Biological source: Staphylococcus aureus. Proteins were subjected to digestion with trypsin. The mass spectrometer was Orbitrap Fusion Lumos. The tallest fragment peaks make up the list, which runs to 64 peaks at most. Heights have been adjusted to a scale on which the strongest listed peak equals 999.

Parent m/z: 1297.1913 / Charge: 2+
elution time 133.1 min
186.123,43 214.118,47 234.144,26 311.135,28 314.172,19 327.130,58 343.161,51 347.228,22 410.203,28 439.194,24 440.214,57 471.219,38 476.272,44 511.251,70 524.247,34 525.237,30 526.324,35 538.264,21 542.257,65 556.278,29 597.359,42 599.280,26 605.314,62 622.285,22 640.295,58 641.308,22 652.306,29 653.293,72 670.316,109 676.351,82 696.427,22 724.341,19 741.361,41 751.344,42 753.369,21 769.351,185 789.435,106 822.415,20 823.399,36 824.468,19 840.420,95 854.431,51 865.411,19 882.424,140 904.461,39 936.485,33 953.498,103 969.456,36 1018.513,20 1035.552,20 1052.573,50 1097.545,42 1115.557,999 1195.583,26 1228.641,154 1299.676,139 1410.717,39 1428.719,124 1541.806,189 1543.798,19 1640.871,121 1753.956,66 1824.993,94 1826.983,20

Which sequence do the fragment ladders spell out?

The neutral mass of the precursor (m/z 1297.1913, 2+) is 2592.368 Da.

y ladder as read from the C-terminus, with water plus a proton (19.018) as the base:
y2 234.144: +215.126 = a gap that may be K + S (this step gives no order)
y3 347.228: +113.084 = L/I
y4 476.272: +129.044 = E
y5 605.314: +129.042 = E
y6 676.351: +71.037 = A
y7 789.435: +113.084 = L/I
y8 904.461: +115.026 = D
y9 1018.513: +114.052 = N
y10 1115.557: +97.044 = P
y11 1228.641: +113.084 = L/I
y12 1299.676: +71.035 = A
y13 1428.719: +129.043 = E
y14 1541.806: +113.087 = L/I
y15 1640.871: +99.065 = V
y16 1753.956: +113.085 = L/I
y17 1824.993: +71.037 = A
What remains between the final y ion and the whole peptide (MH+)? 768.38 = residues left unassigned

b-ion series, N-terminus onward, starting at 1.007 (a proton):
b2 214.118: +213.111 = a gap that may be G + R, or N + V (this step gives no order)
b3 343.161: +129.043 = E
b4 471.219: +128.058 = Q
b5 542.257: +71.038 = A
b6 599.280: +57.023 = G
b7 670.316: +71.036 = A
b9 840.420: +170.104 = a gap that may be A + V, or G + L/I (this step gives no order)
b10 953.498: +113.078 = L/I
b11 1052.573: +99.075 = V

Between the cleavages of b 670.316 and y 1824.993, by the precursor mass: 99.07 = V

What the steps support is <gap 213.111>EQAGAVALVLEALPNDLAEEL<gap 215.126>; they leave the rest open. I and L are not distinguished.

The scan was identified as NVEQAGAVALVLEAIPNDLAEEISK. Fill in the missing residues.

NV weighs 213.111, for the gap of 213.111.
SK weighs 215.127, for the gap of 215.126.
Its calculated mass is 2592.365 Da, and the precursor gives 2592.368.

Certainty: 99%
Assignments: 1115.557 [y10+], 1541.806 [y14+], 1228.641 [y11+], 1299.676 [y12+], 1428.719 [y13+], 1640.871 [y15+], 670.316 [b7+], 789.435 [y7+], 953.498 [b10+], 840.420 [b9+], 1824.993 [y17+], 676.351 [y6+], 653.293 [b7-NH3+], 511.251 [internal-PNDLA], 1753.956 [y16+], 542.257 [b5+], 605.314 [y5+], 640.295 [internal-PNDLAE], 327.130 [internal-PND], 440.214 [internal-IPND], 343.161 [b3+], 1052.573 [b11+], 214.118 [b2+], 476.272 [y4+], 186.123 [a2+], 1097.545 [y10-H2O+], 904.461 [y8+], 1410.717 [y13-H2O+], 471.219 [b4+], 823.399 [b9-NH3+], 524.247 [b5-H2O+], 936.485 [b10-NH3+], 652.306 [b7-H2O+], 234.144 [y2+], 599.280 [b6+], 347.228 [y3+], 822.415 [b9-H2O+], 1018.513 [y9+], 1035.552 [b11-NH3+], 314.172 [internal-LEA]